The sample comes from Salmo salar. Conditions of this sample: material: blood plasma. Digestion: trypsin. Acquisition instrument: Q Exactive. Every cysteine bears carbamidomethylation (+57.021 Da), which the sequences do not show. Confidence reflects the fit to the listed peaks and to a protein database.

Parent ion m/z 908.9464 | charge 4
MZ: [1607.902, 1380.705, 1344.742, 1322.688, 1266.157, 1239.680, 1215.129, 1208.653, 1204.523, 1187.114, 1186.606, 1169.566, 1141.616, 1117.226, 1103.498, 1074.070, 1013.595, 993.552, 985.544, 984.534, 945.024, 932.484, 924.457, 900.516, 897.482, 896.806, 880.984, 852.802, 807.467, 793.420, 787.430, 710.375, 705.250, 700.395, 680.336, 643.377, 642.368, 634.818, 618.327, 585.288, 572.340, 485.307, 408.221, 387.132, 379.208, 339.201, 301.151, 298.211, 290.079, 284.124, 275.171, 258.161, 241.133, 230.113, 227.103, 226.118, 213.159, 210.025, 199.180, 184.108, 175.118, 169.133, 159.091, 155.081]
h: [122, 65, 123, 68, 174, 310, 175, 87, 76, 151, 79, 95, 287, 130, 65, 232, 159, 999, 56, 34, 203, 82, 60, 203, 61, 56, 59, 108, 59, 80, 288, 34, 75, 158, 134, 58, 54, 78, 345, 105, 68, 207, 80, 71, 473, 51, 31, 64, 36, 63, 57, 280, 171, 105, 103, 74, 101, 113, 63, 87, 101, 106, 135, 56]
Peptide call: WVDGECKDITGPECPAGFIRPPLIMLSVDGFR [90%]
Modified residues: only the fixed ones
Elemental formula: C162H250N42O47S3
Matched intensity: 44%
Backbone bonds with an ion: 13 of 31
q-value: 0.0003
Protein match: Ectonucleotide pyrophosphatase/phosphodiesterase family member 2 isoform X1 (LOC100380685, A0A1S3M2P8)
Measured neutral mass: 3631.756 Da
Residues whose order the peaks leave open: W1-I9, P12-C14, A16-G17, I19-R20, P21-I24, S27-D29, G30-F31
Labelled peaks: 175.118: y(1) +R; 379.208: y(3) +GF; 680.336: y(6) +SVD; 793.420: y(7) +L; 924.457: y(8) +M; 1344.742: y(12); 807.467: y(14)++ +IR; 880.984: y(15)++ +F; 945.024: y(17)++ +AG; 993.552: y(18)++ +P; 1186.606: y(21)++ +PEC; 1215.129: y(22)++ +G; 1103.498: b(9); 1204.523: b(10) +T; 900.516: y(16)-H2O++; 984.534: y(18)-H2O++; 258.161: a(2); 226.118: PAG internal; 284.124: GPE internal; 387.132: PEC internal; 642.368: PAGFIR internal; 159.091: W immonium; 1187.114: y(21)++ iso1